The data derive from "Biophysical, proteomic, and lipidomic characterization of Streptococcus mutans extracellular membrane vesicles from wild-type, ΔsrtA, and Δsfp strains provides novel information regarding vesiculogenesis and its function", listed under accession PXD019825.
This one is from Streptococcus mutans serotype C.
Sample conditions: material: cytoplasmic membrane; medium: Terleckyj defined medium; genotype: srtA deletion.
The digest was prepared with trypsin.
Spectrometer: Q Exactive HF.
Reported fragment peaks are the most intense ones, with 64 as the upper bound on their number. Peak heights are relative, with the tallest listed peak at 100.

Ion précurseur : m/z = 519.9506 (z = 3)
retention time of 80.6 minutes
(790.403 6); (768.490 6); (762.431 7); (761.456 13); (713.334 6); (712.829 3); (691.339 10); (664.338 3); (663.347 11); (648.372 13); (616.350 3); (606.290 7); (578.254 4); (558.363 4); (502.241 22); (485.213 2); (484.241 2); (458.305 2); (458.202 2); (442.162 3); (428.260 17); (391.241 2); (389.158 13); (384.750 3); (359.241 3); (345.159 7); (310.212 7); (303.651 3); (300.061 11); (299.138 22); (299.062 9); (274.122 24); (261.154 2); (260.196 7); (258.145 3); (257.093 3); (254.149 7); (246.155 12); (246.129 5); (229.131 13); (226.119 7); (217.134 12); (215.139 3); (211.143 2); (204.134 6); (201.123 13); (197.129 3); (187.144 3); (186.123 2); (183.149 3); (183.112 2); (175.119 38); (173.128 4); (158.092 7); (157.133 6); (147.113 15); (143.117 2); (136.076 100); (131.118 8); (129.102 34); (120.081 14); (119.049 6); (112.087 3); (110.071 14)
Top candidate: YYDLNKLGSIMIK, almost certain
Molecular formula: C72H116N16O20S | Mass error: +1.7 ppm | Explained intensity: 36% | Cleavages seen: 8 of 12 | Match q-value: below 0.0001 | Observed mass: 1556.830 Da | Order not fixed by the main ion series: L4-K6, S9-I10
Peak assignments: 147.113 (y1), 260.196 (y2), 391.241 (y3), 648.372 (y6), 761.456 (y7), 616.350 (y11 2+), 442.162 (b3), 484.241 (b8 2+), 129.102 (y1-H2O), 299.138 (a2), 258.145 (internal LGS), 136.076 (imm(Y))